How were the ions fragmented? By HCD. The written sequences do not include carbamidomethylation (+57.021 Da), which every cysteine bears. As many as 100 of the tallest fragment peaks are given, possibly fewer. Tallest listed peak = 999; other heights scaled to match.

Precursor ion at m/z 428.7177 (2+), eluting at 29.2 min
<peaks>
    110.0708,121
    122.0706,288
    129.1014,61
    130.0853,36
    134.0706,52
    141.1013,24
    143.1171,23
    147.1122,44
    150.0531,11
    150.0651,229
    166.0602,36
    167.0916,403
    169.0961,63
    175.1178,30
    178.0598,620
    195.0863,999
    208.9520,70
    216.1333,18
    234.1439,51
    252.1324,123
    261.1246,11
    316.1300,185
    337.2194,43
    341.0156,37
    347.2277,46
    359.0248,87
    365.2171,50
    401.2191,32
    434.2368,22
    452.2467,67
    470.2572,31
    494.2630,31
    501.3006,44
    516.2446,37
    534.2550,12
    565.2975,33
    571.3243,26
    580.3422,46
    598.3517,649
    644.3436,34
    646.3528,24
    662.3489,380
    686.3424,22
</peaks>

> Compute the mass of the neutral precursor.
855.421 Da; that is (m/z − 1.00728) times 2.

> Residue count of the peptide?
It contains 8 residues.

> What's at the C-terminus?
Residue: lysine (K).

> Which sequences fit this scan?
GHPAM(ox)LSK - very high, 99%

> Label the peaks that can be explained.
- 147.1122: y1+
- 234.1439: y2+
- 347.2277: y3+
- 494.2630: y4+
- 565.2975: y5+
- 662.3489: y6+
- 195.0863: b2+
- 129.1014: y1-H2O+
- 130.0853: y1-NH3+
- 216.1333: y2-H2O+
- 501.3006: y5-CH4SO+
- 598.3517: y6-CH4SO+
- 644.3436: y6-H2O+
- 167.0916: a2+
- 141.1013: int. PA-CO
- 169.0961: int. PA
- 261.1246: int. M(ox)L
- 316.1300: int. PAM(ox)
- 516.2446: int. PAM(ox)LS
- 110.0708: imm(H)

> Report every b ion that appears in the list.
b2.

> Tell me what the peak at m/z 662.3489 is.
m/z 662.3489 corresponds to y6+, i.e. the last 6 residues (PAMLSK), charge 1+.

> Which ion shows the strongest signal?
Assignment for m/z 195.0863: b2+, i.e. the first 2 residues (GH), charge 1+.